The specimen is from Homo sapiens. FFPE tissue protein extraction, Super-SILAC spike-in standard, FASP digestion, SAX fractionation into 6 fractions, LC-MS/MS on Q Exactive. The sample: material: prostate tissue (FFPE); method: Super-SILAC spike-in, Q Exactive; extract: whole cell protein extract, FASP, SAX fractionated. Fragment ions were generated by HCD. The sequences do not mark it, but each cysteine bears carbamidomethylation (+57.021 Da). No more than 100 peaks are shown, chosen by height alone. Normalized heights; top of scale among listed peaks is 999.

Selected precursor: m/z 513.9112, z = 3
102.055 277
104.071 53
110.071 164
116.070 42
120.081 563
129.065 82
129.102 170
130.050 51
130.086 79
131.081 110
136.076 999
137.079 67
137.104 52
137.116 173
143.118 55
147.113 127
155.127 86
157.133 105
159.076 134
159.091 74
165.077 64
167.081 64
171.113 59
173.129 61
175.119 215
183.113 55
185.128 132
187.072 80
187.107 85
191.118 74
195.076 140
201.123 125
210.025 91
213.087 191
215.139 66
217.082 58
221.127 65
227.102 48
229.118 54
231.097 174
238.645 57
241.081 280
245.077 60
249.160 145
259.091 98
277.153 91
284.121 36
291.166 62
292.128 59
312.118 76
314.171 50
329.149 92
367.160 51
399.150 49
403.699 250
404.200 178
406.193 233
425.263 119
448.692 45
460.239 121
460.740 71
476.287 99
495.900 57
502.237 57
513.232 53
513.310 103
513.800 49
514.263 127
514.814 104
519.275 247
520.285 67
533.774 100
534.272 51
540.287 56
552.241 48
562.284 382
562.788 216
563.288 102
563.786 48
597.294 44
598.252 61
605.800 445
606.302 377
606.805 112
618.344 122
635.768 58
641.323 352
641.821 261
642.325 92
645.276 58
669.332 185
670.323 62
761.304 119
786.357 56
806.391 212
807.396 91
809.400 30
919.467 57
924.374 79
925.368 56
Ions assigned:
175.119: y1
425.263: y3
540.287: y4
669.332: y5
806.391: y6
403.699: y6(2+)
919.467: y7
460.239: y7(2+)
533.774: y8(2+)
562.284: y9(2+)
605.800: y10(2+)
404.200: y10(3+)
641.323: y11(2+)
259.091: b2
597.294: y10-NH3(2+)
241.081: b2-H2O
312.118: b3-H2O
399.150: b4-H2O
102.055: a1
231.097: a2
131.081: int(AS-CO)
159.076: int(AS)
217.082: int(ED-CO)
245.077: int(ED)
292.128: int(SGF)
110.071: Imm-H
120.081: Imm-F
460.740: y7(2+) iso1
534.272: y8(2+) iso1
562.788: y9(2+) iso1
563.288: y9(2+) iso2
563.786: y9(2+) iso3
606.302: y10(2+) iso1
606.805: y10(2+) iso2
641.821: y11(2+) iso1
642.325: y11(2+) iso2
807.396: y6 iso1
ID: EEASGFIHEDHLR (almost certain)
Mods: none
Error: +0.3 ppm
Explained intensity: 50%
Taxon: Homo sapiens
Order not fixed by the main ion series: H11-L12